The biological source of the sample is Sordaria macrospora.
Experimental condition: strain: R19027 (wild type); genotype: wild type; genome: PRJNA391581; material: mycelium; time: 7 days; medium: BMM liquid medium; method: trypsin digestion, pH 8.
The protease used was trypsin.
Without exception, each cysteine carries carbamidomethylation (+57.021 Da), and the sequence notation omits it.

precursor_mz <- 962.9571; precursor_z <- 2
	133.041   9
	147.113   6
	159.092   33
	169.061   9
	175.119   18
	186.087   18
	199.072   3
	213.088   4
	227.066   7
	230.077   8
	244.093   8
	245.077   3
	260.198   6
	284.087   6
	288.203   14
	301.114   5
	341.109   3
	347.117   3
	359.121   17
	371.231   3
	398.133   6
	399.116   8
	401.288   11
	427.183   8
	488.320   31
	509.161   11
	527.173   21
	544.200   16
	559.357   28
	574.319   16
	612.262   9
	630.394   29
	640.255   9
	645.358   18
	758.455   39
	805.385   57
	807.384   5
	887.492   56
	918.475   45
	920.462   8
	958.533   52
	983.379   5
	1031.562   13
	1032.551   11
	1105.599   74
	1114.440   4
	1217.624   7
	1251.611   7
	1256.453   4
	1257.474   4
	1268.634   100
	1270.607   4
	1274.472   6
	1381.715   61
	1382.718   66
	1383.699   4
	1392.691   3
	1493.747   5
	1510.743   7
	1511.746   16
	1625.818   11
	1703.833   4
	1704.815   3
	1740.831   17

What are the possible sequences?
GQDNEIM[+31.9898]FAEQAASLLR
Conf.: 0.90

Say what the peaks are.
b2-NH3 169.061 | y1 175.119 | b2 186.087 | DN internal 230.077 | QD internal 244.093 | b3-NH3 284.087 | y2 288.203 | b3 301.114 | DNE-H2O internal 341.109 | DNE internal 359.121 | b4-NH3 398.133 | y3 401.288 | y4 488.320 | b5-NH3 527.173 | b5 544.200 | y5 559.357 | y6 630.394 | b6-NH3 640.255 | y7 758.455 | y8 887.492 | y9 958.533 | y10 1105.599 | y11-NH3 1251.611 | y11 1268.634 | y12 1381.715 | y12 13C 1382.718

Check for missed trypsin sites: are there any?
No, none.

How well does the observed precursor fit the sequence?
That is an error of 0.0 ppm, since the calculated m/z is 962.9571.